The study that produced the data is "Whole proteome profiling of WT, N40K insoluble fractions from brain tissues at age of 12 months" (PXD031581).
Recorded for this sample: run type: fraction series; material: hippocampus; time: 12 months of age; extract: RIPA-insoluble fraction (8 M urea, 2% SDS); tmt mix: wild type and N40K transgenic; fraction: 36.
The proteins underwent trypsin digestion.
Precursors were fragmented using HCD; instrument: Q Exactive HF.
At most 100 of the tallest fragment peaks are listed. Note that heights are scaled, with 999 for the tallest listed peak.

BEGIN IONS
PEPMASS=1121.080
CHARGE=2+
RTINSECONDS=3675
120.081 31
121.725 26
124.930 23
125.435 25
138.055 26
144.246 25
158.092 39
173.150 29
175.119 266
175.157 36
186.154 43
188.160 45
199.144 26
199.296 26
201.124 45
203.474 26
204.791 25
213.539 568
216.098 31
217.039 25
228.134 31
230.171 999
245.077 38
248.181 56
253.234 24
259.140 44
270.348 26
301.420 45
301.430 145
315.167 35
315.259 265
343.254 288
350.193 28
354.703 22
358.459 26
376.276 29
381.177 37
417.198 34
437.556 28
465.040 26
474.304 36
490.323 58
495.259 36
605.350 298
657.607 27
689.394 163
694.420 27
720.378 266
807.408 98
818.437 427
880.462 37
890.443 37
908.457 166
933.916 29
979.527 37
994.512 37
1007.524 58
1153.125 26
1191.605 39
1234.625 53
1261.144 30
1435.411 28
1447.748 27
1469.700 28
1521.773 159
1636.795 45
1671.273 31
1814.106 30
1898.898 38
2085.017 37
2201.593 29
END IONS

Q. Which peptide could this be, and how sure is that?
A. [+229.1629]-LFDDSTVTTVDESQVVTR
Estimated probability: 99%

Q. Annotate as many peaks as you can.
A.
imm. F 120.081
y1-NH3 158.092
y1 175.119
VV internal 199.144
TV internal 201.124
SQ internal 216.098
QV internal 228.134
tag ion 230.171
DE internal 245.077
y2-NH3 259.140
SQV internal 315.167
a1 315.259
b1 343.254
TTVD internal 417.198
y4 474.304
b2 490.323
b3 605.350
y6 689.394
b4 720.378
b5 807.408
y7 818.437
a6 880.462
b6-H2O 890.443
b6 908.457
a7 979.527
b7 1007.524
b9-H2O 1191.605
y11 1234.625
y14 1521.773
y15 1636.795
y17 1898.898

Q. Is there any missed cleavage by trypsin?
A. No missed sites.

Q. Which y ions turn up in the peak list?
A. y1, y4, y6, y7, y11, y14, y15 and y17.